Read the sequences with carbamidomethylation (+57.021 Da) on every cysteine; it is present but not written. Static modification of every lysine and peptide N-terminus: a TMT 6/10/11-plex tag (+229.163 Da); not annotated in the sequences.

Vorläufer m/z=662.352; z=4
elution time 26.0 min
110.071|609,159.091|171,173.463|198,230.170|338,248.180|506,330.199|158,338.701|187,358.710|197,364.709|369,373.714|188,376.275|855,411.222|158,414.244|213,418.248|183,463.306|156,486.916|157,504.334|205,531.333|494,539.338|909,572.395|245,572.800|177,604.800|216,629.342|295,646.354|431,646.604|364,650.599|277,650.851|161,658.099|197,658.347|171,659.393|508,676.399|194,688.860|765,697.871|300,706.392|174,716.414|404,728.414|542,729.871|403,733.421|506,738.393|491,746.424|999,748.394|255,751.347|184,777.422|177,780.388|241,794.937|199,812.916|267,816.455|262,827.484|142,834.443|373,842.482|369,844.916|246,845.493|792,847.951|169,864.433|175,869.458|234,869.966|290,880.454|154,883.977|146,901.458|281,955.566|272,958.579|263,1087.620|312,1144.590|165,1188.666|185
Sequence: STLQSVIETHIN[Deamidated]NVM[Oxidation]GHYK [75%]; STLQSVIETHINN[Deamidated]VM[Oxidation]GHYK [20%]
Localization is not certain.
Organism: Chaetomium thermophilum; Measured neutral mass: 2645.379 Da
Assigned peaks for the first candidate:
376.275 → y(1)
539.338 → y(2)
676.399 → y(3)
338.701 → y(3)²⁺
733.421 → y(4)
880.454 → y(5)
604.800 → y(8)²⁺
729.871 → y(10)²⁺
486.916 → y(10)³⁺
780.388 → y(11)²⁺
844.916 → y(12)²⁺
901.458 → y(13)²⁺
418.248 → b(2)
531.333 → b(3)
659.393 → b(4)
746.424 → b(5)
845.493 → b(6)
958.579 → b(7)
1087.620 → b(8)
1188.666 → b(9)
777.422 → b(12)²⁺
834.443 → b(13)²⁺
883.977 → b(14)²⁺
816.455 → y(5)-CH4SO
1144.590 → y(8)-CH4SO
572.800 → y(8)-CH4SO²⁺
697.871 → y(10)-CH4SO²⁺
748.394 → y(11)-CH4SO²⁺
812.916 → y(12)-CH4SO²⁺
869.458 → y(13)-CH4SO²⁺
728.414 → b(5)-H2O
827.484 → b(6)-H2O
646.354 → precursor-CH4SO⁴⁺
658.099 → precursor-NH3⁴⁺
110.071 → imm. H
230.170 → intact tag
646.604 → precursor-CH4SO⁴⁺+i
658.347 → precursor-NH3⁴⁺+i
869.966 → y(13)-CH4SO²⁺+i

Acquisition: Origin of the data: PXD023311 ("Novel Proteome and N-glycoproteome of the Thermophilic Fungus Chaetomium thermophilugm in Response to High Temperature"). The origin of the sample is Thermochaetoides thermophila. Sample details: strain: CGMCC 3.17990; material: mycelium; medium: CCM medium; time: 3 days growth; temperature: 30, 50 and 55 °C mixed in one TMT set; fraction: 11. Peptides were produced with trypsin as the protease. Precursors were fragmented using HCD; instrument: Q Exactive Plus.